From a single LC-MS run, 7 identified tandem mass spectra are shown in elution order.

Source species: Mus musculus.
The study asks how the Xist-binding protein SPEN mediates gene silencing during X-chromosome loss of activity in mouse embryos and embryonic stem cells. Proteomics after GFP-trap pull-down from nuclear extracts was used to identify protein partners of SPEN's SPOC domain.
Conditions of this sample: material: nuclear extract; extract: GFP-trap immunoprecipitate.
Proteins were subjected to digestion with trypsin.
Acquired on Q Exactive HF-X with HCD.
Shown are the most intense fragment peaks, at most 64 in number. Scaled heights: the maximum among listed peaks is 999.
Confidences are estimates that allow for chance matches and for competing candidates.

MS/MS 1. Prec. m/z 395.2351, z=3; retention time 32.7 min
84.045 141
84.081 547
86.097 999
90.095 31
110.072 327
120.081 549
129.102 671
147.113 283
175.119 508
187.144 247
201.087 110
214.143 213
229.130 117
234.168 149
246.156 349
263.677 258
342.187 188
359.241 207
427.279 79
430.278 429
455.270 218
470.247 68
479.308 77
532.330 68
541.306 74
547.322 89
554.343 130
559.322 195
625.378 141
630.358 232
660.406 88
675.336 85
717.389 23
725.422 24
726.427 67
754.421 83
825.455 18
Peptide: ANRIVAEAIAR
Confidence: very strong
Lower-ranked matches: none
Theoretical neutral mass: 1182.6833 Da | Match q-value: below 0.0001 | Order not fixed by the main ion series: A1-R3
Peak identities: 175.119 = y1, 246.156 = y2, 359.241 = y3, 430.278 = y4, 559.322 = y5, 630.358 = y6, 342.187 = b3, 455.270 = b4, 554.343 = b5, 625.378 = b6, 754.421 = b7, 825.455 = b8, 229.130 = y2-NH3, 541.306 = y5-H2O, 427.279 = a4, 726.427 = a7, 201.087 = internal AE, 84.045 = Imm-E-H2O, 86.097 = Imm-L/I

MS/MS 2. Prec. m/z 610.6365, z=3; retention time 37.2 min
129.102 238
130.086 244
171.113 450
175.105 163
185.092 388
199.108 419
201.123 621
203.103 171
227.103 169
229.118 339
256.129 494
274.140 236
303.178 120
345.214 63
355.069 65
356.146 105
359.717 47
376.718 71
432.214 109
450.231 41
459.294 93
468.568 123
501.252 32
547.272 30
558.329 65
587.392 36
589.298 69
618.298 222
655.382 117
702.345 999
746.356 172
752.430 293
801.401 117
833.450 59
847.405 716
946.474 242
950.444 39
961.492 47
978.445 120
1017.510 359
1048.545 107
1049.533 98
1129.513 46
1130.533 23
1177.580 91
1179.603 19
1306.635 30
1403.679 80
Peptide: VEPTPEESQDMKALQK
Confidence: very strong
Lower-ranked matches: none
Theoretical neutral mass: 1828.8877 Da | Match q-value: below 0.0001 | Order not fixed by the main ion series: V1-E2, P3-T4, S8-Q9, A13-K16
Peak identities: 459.294 = y4, 587.392 = y5, 359.717 = y6 2+, 833.450 = y7, 1048.545 = y9, 1177.580 = y10, 589.298 = y10 2+, 1306.635 = y11, 1403.679 = y12, 702.345 = y12 2+, 801.401 = y14 2+, 229.118 = b2, 129.102 = y1-H2O, 130.086 = y1-NH3, 201.123 = a2, 356.146 = internal PEE

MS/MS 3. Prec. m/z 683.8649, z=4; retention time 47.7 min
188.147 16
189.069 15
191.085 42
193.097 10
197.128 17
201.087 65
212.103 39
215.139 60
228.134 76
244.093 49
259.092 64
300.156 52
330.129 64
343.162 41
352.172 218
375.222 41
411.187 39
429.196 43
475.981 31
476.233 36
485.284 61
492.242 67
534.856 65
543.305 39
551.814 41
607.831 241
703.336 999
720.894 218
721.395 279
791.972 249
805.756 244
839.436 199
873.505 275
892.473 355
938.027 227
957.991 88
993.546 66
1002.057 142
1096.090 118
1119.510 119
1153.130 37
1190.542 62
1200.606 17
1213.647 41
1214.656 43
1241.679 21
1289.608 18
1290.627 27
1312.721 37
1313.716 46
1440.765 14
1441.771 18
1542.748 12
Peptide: VAEELGMQEYAITNDKTKRPVALR
Confidence: strong
Lower-ranked matches: none
Theoretical neutral mass: 2731.4327 Da | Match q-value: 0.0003 | Order not fixed by the main ion series: V1-E3, G6-M7, A11-D15, K16-R24
Peak identities: 534.856 = y9 2+, 791.972 = y14 2+, 873.505 = y15 2+, 938.027 = y16 2+, 1002.057 = y17 2+, 1096.090 = y19 2+, 300.156 = b3, 429.196 = b4, 993.546 = y17-NH3 2+, 411.187 = b4-H2O, 330.129 = internal AEE

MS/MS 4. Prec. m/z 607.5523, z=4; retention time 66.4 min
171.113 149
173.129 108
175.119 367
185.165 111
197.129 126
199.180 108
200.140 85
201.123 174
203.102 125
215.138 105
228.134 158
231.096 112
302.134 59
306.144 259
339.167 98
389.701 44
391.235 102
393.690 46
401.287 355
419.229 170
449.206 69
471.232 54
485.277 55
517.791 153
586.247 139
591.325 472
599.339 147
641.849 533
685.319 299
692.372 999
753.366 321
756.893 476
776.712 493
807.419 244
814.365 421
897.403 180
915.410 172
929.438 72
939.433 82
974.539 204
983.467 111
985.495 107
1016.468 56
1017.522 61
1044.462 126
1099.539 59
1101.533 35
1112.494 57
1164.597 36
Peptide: VAGRADDETETTFSRFQDLLR
Confidence: very strong
Lower-ranked matches: none
Theoretical neutral mass: 2426.1826 Da | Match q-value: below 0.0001 | Order not fixed by the main ion series: R4-D7, S14-D18
Peak identities: 175.119 = y1, 401.287 = y3, 517.791 = y8 2+, 591.325 = y9 2+, 641.849 = y10 2+, 692.372 = y11 2+, 756.893 = y12 2+, 807.419 = y13 2+, 776.712 = y20 3+, 171.113 = b2, 228.134 = b3, 685.319 = b7, 814.365 = b8, 915.410 = b9, 1044.462 = b10, 897.403 = b9-H2O, 449.206 = b9-H2O 2+, 200.140 = a3, 1016.468 = a10, 203.102 = internal TT, 231.096 = internal ET

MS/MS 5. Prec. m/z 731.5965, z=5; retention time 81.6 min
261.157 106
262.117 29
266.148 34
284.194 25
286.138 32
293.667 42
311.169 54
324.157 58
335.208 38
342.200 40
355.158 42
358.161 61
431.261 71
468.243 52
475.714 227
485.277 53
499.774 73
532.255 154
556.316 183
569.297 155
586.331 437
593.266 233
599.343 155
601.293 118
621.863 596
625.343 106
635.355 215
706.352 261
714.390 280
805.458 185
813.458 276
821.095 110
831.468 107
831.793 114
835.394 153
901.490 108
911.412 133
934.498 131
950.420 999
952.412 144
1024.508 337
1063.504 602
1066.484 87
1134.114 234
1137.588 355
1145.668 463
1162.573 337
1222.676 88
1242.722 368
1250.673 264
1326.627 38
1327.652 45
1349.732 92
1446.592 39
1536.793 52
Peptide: YRGSEIEDLVLLDEEARPVNLPPALKHPQELL
Confidence: strong
Lower-ranked matches: none
Theoretical neutral mass: 3652.9465 Da | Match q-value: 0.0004 | Order not fixed by the main ion series: Y1-E5, L11-L21, P23-H27, P28-L32
Peak identities: 599.343 = y5, 1145.668 = y10, 1242.722 = y11, 621.863 = y11 2+, 831.468 = y22 3+, 593.266 = b5, 706.352 = b6, 835.394 = b7, 950.420 = b8, 475.714 = b8 2+, 1063.504 = b9, 532.255 = b9 2+, 1162.573 = b10, 266.148 = internal PPA, 311.169 = internal PVN, 342.200 = internal LLD, 355.158 = internal PQE, 358.161 = internal IED, 468.243 = internal PQEL

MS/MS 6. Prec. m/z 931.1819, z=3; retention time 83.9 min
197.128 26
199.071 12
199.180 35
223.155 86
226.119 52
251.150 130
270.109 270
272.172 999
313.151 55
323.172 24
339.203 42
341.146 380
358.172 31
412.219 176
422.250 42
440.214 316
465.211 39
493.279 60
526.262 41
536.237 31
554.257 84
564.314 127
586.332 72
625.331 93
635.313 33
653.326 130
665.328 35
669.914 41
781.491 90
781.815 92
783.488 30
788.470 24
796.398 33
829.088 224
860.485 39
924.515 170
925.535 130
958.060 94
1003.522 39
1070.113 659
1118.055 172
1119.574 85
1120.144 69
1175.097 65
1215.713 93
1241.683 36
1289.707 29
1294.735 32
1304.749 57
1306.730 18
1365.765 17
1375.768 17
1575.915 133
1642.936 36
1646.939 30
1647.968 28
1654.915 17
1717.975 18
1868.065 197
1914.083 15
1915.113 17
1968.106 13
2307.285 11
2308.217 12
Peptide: GGVPGDAVPGAPVAAPLAKEIPEVLVDPR
Confidence: strong
Lower-ranked matches: none
Theoretical neutral mass: 2790.5280 Da | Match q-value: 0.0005 | Order not fixed by the main ion series: G1-V3, P4-A7, P9-A11, P12-V13, P16-L17, K19-I21, P22-D27, P28-R29
Peak identities: 272.172 = y2, 924.515 = y8, 1294.735 = y11, 1365.765 = y12, 1575.915 = y14, 788.470 = y14 2+, 1646.939 = y15, 1717.975 = y16, 1914.083 = y18, 1070.113 = y21 2+, 1289.707 = y26 2+, 554.257 = b7, 653.326 = b8, 1868.065 = b21, 1968.106 = y19-NH3, 465.211 = b6-H2O, 536.237 = b7-H2O, 635.313 = b8-H2O, 526.262 = a7, 625.331 = a8, 197.128 = internal VP, 226.119 = internal PGA, 270.109 = internal PGD, 323.172 = internal PGAP, 339.203 = internal APVA, 341.146 = internal PGDA, 440.214 = internal PGDAV, 493.279 = internal PGAPVA

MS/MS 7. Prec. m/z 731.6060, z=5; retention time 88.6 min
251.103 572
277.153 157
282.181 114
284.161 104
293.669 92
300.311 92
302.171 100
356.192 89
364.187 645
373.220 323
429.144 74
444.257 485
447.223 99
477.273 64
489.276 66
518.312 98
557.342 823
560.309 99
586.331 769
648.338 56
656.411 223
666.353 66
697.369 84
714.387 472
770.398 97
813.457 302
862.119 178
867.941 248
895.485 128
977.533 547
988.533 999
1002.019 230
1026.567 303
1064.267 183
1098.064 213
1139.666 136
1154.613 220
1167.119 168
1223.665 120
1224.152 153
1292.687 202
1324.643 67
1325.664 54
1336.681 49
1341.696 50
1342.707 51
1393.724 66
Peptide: TLSYLLPAIVHINHQPFLERGDGPICLVLAPTR
Confidence: strong
Lower-ranked matches: none
Theoretical neutral mass: 3652.9916 Da | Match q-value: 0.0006 | Order not fixed by the main ion series: T1-S3, Y4-L6, P7-H11, N13-Q15, P16-D22, G23-L27, P31-R33
Peak identities: 373.220 = y3, 444.257 = y4, 557.342 = y5, 656.411 = y6, 1139.666 = y11, 977.533 = y18 2+, 1167.119 = y21 2+, 1223.665 = y22 2+, 988.533 = y27 3+, 302.171 = b3, 356.192 = y3-NH3, 284.161 = b3-H2O, 447.223 = b4-H2O, 560.309 = b5-H2O, 251.103 = internal SY, 277.153 = internal YL, 282.181 = internal LPA, 364.187 = internal LSY, 477.273 = internal LSYL, 518.312 = internal PAIVH